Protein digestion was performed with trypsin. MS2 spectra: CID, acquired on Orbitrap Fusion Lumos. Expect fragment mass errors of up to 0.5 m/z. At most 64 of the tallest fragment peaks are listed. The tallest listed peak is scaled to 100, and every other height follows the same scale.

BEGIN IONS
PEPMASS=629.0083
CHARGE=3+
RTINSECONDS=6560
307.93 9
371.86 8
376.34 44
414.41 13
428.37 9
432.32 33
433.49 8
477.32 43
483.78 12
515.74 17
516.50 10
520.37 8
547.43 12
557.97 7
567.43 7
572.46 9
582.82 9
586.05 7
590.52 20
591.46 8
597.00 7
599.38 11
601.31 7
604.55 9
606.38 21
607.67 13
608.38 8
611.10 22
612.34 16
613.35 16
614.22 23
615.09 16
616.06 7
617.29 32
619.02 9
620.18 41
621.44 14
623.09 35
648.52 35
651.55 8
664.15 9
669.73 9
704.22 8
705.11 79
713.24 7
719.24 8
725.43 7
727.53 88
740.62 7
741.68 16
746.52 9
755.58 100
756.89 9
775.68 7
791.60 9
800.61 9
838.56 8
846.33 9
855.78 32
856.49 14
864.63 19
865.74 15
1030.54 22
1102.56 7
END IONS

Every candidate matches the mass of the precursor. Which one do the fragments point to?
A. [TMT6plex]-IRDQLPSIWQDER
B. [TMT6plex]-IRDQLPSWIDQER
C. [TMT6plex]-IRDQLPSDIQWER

B, namely [TMT6plex]-IRDQLPSWIDQER.

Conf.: 0.99
What each peak is:
307.93 → b3 2+
371.86 → b4 2+
428.37 → b5 2+
432.32 → y3
433.49 → y3 isotope
515.74 → y8 2+
520.37 → b7 2+
547.43 → y4
572.46 → y9 2+
604.55 → b8-H2O 2+
623.09 → prec-H2O 3+
725.43 → b4-NH3
727.53 → b10 2+
791.60 → b11 2+
838.56 → b5-NH3
846.33 → y6
855.78 → b5 or b12 2+
1030.54 → y8